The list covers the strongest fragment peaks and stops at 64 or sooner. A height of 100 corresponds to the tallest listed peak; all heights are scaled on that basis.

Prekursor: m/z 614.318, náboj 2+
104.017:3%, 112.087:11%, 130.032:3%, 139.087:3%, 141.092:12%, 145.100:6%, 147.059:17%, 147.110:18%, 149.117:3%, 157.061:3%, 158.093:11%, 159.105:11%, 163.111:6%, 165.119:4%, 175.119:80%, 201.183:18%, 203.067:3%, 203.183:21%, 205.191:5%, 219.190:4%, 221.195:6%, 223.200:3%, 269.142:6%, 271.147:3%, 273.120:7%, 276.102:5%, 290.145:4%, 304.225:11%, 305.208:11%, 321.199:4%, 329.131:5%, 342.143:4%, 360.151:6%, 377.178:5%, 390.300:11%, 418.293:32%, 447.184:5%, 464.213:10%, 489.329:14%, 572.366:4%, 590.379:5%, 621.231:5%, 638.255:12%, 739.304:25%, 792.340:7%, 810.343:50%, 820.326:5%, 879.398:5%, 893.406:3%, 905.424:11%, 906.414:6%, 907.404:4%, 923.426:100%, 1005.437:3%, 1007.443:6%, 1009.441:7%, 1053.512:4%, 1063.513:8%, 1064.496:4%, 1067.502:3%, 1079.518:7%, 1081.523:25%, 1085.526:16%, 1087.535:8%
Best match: [iTRAQ8plex]-LATC[Propionamide]SSDR
Chance of being right: 0.90
PTMs: an iTRAQ 8-plex tag on the N-terminus and propionamide on C4; Formula: C42[13C]7H86N15[15N]O18S; Theoretical neutral mass: 1226.6232 Da; Bond coverage: 7 of 7; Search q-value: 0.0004; Stretches of unproven order: none
Peaks accounted for: [(112.087, "imm R-NH3"), (158.093, "y1-NH3"), (175.119, "y1"), (203.067, "SD internal"), (273.120, "y2-NH3"), (276.102, "TC[Propionamide] internal"), (290.145, "y2"), (360.151, "y3-NH3"), (377.178, "y3"), (390.300, "a1"), (418.293, "b1"), (447.184, "y4-NH3"), (464.213, "y4"), (489.329, "b2"), (572.366, "b3-H2O"), (590.379, "b3"), (621.231, "y5-NH3"), (638.255, "y5"), (739.304, "y6"), (792.340, "y7-H2O"), (810.343, "y7"), (1053.512, "b7")]

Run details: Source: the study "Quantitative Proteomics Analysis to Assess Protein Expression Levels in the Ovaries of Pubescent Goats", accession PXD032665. Organism(s): Capra hircus. The sample: strain: Anhui white goat; material: ovary; itraq mix: prepubertal and pubertal ovaries. Digestion: trypsin. Note that the instrument was Q Exactive HF.